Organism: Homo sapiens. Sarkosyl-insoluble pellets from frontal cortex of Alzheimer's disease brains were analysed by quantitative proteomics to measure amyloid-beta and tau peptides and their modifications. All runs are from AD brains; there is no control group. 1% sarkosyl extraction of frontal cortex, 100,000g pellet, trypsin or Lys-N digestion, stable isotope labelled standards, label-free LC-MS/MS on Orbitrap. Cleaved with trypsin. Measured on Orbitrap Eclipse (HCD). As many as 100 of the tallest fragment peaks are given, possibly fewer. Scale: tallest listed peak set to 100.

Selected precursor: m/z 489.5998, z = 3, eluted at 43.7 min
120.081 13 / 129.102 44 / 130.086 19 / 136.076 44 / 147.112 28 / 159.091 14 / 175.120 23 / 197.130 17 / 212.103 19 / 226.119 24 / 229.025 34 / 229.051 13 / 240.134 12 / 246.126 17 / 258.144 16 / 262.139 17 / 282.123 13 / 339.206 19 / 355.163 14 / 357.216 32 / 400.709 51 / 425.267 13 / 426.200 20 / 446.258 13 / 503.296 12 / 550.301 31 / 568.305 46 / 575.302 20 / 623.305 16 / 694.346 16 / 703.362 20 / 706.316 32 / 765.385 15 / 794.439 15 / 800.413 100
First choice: EKVPNVPQEALDK (secure)
Precursor error: -0.1 ppm; Matched intensity: 66%; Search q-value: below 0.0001; Protein match: von Willebrand factor A domain-containing protein 8 (VWA8, A3KMH1); Location: 622-634; Taxon: Homo sapiens
Annotation: y1-H2O (129.10), y1-NH3 (130.09), y1 (147.11), int(VP) (197.13), int(PN) (212.10), int(PQ) (226.12), b2-H2O (240.13), b2 (258.14), y2 (262.14), b3-H2O (339.21), int(PQE) (355.16), b3 (357.22), y7²⁺ (400.71), int(PQEA) (426.20), y4 (446.26), b5-H2O (550.30), b5 (568.31), y5 (575.30), y6 (703.36), y7 (800.41)